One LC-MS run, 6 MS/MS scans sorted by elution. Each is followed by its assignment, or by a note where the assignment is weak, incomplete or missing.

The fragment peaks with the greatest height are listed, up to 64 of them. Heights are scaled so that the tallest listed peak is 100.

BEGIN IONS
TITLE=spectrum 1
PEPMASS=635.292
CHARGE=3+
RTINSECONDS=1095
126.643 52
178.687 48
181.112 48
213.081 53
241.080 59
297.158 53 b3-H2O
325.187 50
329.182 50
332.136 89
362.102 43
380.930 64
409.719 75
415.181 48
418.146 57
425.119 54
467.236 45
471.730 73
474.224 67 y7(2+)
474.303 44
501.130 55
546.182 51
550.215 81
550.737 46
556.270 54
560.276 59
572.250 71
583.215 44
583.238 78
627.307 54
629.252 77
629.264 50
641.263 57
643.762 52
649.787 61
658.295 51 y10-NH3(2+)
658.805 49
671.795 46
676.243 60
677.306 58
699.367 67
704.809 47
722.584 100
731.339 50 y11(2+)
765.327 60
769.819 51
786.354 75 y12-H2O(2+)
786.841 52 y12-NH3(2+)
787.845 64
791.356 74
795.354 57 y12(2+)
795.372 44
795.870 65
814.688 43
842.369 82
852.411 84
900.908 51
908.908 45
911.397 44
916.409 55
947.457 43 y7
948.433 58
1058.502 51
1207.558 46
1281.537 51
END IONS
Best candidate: NSLQEQQEEE[+57.0215]EEARK
Probability correct: 5%
Also possible: NSLQEQQEEEE[+57.0215]EARK (confidence 5%); NSLQEQQEEEEE[+57.0215]ARK (confidence 5%); NSLQEQQEE[+57.0215]EEEARK (confidence 5%)

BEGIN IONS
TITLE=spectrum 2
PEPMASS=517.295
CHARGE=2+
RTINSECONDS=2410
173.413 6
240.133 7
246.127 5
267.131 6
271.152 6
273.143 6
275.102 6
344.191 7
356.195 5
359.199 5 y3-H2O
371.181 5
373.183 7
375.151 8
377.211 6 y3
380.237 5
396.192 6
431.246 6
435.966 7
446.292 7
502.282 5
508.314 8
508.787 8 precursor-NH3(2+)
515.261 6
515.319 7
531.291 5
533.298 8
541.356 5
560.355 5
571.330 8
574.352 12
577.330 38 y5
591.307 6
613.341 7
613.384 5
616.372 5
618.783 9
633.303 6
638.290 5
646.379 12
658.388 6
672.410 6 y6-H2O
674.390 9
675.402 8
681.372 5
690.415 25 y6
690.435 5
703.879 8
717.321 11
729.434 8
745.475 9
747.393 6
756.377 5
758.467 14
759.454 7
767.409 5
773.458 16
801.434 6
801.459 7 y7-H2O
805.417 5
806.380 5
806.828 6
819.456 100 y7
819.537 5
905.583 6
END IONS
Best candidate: TIELSITTR
Probability correct: 98%
Calculated mass: 1032.5815 Da | Specificity: one end was not made by the enzyme

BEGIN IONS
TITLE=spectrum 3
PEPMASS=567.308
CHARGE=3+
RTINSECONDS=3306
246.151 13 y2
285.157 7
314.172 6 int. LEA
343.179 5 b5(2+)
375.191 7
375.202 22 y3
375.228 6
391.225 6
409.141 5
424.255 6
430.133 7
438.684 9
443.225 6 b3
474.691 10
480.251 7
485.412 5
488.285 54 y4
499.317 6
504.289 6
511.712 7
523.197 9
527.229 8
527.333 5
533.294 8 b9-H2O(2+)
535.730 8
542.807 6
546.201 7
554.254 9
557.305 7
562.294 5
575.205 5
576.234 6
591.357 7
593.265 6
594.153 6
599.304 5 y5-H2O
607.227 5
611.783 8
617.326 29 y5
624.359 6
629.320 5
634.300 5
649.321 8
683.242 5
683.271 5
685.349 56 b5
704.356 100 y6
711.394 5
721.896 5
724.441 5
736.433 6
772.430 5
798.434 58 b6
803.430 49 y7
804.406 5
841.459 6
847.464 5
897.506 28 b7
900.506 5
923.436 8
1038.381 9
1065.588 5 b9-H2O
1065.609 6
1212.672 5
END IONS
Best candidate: [+57.0215]-KQELELVVSELEAR
Probability correct: 30%
Also possible: KQE[+57.0215]LELVVSELEAR (confidence 20%); K[+57.0215]QELELVVSELEAR (confidence 10%)

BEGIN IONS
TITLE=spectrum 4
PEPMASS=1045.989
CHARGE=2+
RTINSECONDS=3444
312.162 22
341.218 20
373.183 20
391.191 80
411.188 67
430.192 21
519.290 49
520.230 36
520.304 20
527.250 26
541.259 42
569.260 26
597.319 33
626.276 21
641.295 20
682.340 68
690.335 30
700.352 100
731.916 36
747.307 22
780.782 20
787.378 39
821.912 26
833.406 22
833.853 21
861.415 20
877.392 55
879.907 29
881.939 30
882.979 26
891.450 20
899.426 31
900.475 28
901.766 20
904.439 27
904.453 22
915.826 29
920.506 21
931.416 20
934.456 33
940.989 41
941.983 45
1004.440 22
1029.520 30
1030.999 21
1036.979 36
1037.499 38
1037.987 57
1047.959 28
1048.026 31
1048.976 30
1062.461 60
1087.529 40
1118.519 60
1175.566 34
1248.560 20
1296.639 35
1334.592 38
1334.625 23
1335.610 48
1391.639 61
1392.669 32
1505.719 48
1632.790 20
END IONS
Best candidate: no confident match

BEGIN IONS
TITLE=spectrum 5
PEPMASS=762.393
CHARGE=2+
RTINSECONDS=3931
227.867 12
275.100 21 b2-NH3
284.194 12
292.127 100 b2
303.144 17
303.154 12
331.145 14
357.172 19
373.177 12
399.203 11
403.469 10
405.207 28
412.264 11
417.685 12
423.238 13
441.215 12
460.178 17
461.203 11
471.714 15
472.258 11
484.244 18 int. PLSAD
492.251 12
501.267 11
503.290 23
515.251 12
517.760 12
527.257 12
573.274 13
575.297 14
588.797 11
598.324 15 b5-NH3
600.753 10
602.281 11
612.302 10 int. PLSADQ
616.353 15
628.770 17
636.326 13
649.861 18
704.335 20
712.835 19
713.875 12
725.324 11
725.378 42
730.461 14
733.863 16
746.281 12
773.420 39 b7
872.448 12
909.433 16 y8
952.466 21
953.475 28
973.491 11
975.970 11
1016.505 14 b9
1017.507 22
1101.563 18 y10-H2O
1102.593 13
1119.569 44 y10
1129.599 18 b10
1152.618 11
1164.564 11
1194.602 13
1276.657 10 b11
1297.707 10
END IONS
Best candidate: YQIPLSADQLFTQ
Probability correct: 99%
Calculated mass: 1522.7668 Da | Specificity: one end was not made by the enzyme

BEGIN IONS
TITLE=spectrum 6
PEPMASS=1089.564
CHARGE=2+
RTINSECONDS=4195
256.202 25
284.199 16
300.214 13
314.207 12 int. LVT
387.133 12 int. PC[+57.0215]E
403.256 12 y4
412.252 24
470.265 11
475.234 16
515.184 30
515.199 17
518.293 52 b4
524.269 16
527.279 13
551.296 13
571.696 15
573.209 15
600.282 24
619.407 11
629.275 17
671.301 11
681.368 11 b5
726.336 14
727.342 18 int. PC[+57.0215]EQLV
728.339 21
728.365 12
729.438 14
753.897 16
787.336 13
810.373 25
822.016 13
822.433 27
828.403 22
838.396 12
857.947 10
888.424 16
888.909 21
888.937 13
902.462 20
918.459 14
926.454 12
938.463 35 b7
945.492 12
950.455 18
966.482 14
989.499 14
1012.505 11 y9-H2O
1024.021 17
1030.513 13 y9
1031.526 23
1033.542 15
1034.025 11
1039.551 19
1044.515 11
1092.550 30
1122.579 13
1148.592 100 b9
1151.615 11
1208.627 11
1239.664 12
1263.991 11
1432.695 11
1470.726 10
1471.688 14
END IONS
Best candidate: YLLQYQEPIPC[+57.0215]EQLVTAL
Probability correct: 80%

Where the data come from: Derived from Homo sapiens. Recorded for this sample: strain: FreeStyle 293-F; material: cells; treatment: glucagon (1-29); dose: 1 µM; time: 10 min. The peptides result from digestion with trypsin.